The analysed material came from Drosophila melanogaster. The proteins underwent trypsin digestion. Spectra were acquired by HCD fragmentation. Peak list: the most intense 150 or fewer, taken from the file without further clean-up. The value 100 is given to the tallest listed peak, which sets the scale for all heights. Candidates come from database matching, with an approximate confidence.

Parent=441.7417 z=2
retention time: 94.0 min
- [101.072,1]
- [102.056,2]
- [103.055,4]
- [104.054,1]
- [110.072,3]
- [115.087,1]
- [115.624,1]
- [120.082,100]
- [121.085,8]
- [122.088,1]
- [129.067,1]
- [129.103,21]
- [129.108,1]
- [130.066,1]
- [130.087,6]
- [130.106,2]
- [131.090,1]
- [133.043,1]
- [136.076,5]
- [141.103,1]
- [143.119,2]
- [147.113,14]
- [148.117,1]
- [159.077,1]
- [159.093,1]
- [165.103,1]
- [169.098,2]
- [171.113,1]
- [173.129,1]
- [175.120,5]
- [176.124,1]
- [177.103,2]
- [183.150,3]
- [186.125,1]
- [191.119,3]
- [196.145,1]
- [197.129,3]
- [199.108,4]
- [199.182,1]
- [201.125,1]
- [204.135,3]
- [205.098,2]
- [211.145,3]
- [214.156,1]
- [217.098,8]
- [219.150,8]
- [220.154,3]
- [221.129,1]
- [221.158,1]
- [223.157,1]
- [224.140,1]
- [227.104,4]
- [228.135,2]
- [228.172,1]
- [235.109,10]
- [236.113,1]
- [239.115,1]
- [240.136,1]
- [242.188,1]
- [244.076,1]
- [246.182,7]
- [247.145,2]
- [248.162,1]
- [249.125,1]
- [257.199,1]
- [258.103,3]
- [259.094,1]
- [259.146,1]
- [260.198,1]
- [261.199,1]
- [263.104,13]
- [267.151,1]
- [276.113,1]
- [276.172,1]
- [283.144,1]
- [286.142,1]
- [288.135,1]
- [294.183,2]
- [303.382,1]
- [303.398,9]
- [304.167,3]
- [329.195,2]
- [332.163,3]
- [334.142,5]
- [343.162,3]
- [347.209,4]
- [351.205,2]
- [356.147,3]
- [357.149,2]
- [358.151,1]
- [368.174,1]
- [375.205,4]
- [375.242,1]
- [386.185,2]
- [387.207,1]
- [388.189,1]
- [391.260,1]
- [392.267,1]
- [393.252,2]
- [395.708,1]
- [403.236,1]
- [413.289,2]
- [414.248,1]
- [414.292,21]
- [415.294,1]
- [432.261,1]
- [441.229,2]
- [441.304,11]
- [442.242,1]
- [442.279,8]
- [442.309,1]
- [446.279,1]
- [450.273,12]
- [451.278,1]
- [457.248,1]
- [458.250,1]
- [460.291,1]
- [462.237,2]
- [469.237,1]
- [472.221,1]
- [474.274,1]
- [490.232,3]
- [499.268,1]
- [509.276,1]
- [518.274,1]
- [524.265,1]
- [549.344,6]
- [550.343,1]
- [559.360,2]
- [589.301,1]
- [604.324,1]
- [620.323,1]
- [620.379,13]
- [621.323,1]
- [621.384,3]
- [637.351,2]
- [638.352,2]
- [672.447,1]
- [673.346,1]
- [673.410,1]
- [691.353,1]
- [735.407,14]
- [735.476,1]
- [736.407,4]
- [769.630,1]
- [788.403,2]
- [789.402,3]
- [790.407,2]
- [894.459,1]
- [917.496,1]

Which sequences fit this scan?
FDAVGFVK
Certainty: secure

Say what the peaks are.
* 120.082 = immonium F
* 121.085 = immonium F iso1
* 122.088 = immonium F iso2
* 129.103 = y1-H2O
* 130.087 = y1-NH3
* 131.090 = y1-NH3 iso1
* 143.119 = int(AV-CO)
* 147.113 = y1
* 148.117 = y1 iso1
* 171.113 = int(AV)
* 177.103 = int(GF-CO)
* 205.098 = int(GF)
* 219.150 = int(FV-CO)
* 220.154 = int(FV-CO) iso1
* 221.158 = int(FV-CO) iso2
* 228.135 = int(AVG)
* 228.172 = y2-H2O
* 235.109 = a2
* 236.113 = a2 iso1
* 246.182 = y2
* 247.145 = int(FV)
* 263.104 = b2
* 286.142 = int(DAV)
* 304.167 = int(VGF)
* 334.142 = b3
* 343.162 = int(DAVG)
* 375.205 = int(AVGF)
* 375.242 = y3-H2O
* 393.252 = y3
* 403.236 = int(VGFV)
* 432.261 = y4-H2O
* 450.273 = y4
* 451.278 = y4 iso1
* 462.237 = a5
* 472.221 = b5-H2O
* 490.232 = b5
* 549.344 = y5
* 550.343 = y5 iso1
* 620.379 = y6
* 621.384 = y6 iso1
* 735.407 = y7
* 736.407 = y7 iso1

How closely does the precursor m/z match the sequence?
Since the calculated m/z is 441.7396, the error works out to +4.7 ppm.